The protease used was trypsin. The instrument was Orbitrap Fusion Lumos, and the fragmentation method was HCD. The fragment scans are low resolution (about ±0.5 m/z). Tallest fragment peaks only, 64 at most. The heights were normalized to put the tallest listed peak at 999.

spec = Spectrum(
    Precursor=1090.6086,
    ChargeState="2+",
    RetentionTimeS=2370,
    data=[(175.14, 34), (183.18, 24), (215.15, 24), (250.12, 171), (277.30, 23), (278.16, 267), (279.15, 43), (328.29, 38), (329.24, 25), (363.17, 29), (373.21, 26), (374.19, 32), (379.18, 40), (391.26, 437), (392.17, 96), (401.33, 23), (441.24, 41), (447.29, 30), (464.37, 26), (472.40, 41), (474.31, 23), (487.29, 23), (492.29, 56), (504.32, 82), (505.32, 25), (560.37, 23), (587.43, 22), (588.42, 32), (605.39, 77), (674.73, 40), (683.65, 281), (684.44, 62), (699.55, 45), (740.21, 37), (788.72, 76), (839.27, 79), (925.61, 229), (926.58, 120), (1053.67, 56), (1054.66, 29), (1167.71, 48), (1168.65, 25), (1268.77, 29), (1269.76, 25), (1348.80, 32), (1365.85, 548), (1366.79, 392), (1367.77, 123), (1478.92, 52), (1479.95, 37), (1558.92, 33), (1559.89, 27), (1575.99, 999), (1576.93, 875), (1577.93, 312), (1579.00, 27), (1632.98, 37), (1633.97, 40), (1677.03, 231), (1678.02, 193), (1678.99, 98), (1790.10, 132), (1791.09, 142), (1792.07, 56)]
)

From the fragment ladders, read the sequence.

From precursor m/z 1090.6086 and charge 2+, the neutral mass comes to 2179.203 Da.

Beginning at water plus a proton (19.018), read the y ions from the C-terminus:
y1 175.14: +156.12 = R
y3 401.33: +226.19 = possibly E + P, or L/I + L/I (order not shown)
y4 472.40: +71.07 = A
y6 699.55: +227.15 = possibly A + R, or K/Q + V, or L/I + N (order not shown)
y8 925.61: +226.06 = possibly E + P, or L/I + L/I (order not shown)
y9 1053.67: +128.06 = K/Q
y10 1167.71: +114.04 = N
y11 1268.77: +101.06 = T
y12 1365.85: +97.08 = P
y13 1478.92: +113.07 = L/I
y14 1575.99: +97.07 = P
y15 1677.03: +101.04 = T
y16 1790.10: +113.07 = L/I
Intact peptide (MH+) less the final y ion: 390.11 = residues left unassigned

b-ion series, N-terminus onward, starting at 1.007 (a proton):
b2 278.16: +277.15 = possibly N + Y (order not shown)
b3 391.26: +113.10 = L/I
b4 504.32: +113.06 = L/I
b5 605.39: +101.07 = T

Combined: <277.15>LLTPLPTN(K/Q)<226.06><227.15>A<226.19>R. These steps give only the mass of each gap. I and L are not distinguished.

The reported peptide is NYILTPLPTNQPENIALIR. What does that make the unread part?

Gap 277.15 -> NY (277.106)
Gap 226.06 -> PE (226.095)
Gap 227.15 -> NI (227.127)
Gap 226.19 -> LI (226.168)
The whole peptide comes to 2179.200 Da, against 2179.203 measured.

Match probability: 99%
Ion assignments:
mz,ion
175.14,y1
401.33,y3
472.40,y4
699.55,y6
925.61,y8
1053.67,y9
1167.71,y10
1268.77,y11
1365.85,y12
683.65,y12 2+
1478.92,y13
740.21,y13 2+
1575.99,y14
788.72,y14 2+
1677.03,y15
839.27,y15 2+
1790.10,y16
278.16,b2
391.26,b3
504.32,b4
605.39,b5
1348.80,y12-NH3
1558.92,y14-NH3
373.21,b3-H2O
374.19,b3-NH3
487.29,b4-NH3
587.43,b5-H2O
588.42,b5-NH3
250.12,a2
363.17,a3
392.17,b3 isotope
505.32,b4 isotope
926.58,y8 isotope
1054.66,y9 isotope
1168.65,y10 isotope
1269.76,y11 isotope
1366.79,y12 isotope
1479.95,y13 isotope
1559.89,y14-NH3 isotope
1576.93,y14 isotope
1678.02,y15 isotope
1791.09,y16 isotope